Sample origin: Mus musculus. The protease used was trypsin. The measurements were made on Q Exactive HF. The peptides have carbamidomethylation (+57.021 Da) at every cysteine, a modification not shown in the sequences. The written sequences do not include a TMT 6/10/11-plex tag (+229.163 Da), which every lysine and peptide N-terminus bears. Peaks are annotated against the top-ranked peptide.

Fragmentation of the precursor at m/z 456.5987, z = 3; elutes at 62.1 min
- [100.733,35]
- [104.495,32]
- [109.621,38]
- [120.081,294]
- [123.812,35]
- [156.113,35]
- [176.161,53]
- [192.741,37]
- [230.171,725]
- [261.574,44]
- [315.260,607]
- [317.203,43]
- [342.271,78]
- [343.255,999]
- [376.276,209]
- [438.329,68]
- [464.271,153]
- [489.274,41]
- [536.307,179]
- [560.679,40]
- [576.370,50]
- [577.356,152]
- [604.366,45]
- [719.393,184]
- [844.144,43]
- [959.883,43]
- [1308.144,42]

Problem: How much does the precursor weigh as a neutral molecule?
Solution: Neutral mass: 1366.774 Da; formula: (m/z − 1.00728) × 3.

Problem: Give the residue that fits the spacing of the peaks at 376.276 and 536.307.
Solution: It works out to 160.031, which fits cysteine (C) with carbamidomethylation (residue mass 160.031).

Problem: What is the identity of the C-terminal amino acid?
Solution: K, that is, lysine.

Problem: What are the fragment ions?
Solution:
120.081 → imm F
230.171 → cleaved tag
315.260 → a1
343.255 → b1
376.276 → y1
536.307 → y2
576.370 → a3
604.366 → b3
719.393 → b4

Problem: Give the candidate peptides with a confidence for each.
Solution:
#1 LNFDLCK - 0.98

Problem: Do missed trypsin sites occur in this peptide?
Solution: Missed sites: 0.

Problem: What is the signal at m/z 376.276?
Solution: m/z: 376.276 | Ion: y1 | Description: the last residue (K), charge 1+

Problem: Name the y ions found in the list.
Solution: y1 and y2.